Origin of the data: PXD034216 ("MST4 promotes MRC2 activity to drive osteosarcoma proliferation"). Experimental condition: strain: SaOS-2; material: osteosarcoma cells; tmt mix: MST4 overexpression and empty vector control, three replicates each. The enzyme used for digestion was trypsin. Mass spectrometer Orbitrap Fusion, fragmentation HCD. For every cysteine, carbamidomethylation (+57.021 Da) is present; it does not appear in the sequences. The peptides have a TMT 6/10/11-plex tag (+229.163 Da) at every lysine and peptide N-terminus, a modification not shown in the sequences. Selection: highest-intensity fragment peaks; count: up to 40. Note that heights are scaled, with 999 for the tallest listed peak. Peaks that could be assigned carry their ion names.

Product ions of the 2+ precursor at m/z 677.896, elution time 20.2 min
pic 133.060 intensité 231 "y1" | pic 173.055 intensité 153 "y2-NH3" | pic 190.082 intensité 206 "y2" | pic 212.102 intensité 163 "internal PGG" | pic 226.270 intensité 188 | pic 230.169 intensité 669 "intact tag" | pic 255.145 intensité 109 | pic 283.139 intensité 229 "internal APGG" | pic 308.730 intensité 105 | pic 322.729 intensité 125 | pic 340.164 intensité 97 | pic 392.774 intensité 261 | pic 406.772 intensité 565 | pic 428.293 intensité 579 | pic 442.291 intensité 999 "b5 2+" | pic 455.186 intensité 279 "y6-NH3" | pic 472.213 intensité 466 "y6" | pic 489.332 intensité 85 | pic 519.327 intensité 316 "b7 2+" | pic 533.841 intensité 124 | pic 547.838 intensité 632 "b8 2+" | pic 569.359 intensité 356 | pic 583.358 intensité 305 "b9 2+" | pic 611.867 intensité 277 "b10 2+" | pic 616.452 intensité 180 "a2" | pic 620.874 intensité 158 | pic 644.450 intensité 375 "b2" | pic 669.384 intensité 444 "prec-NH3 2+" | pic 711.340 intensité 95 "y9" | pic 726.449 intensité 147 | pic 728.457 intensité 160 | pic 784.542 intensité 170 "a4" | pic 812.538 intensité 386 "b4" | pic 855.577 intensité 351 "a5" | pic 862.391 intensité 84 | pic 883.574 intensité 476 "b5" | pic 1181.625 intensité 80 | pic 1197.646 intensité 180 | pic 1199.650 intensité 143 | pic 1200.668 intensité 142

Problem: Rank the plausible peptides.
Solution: GKPAAPGGAGN (0.99)

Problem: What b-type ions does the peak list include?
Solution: b2, b4, b5, b7, b8, b9 and b10.

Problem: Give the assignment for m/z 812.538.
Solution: m/z 812.538, ion b4, the first 4 residues (GKPA), charge 1+.

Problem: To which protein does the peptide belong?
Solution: Cytoskeleton-associated protein 5 (CKAP5, Q14008), residues 558 to 568.

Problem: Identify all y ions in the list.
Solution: y1, y2, y6 and y9.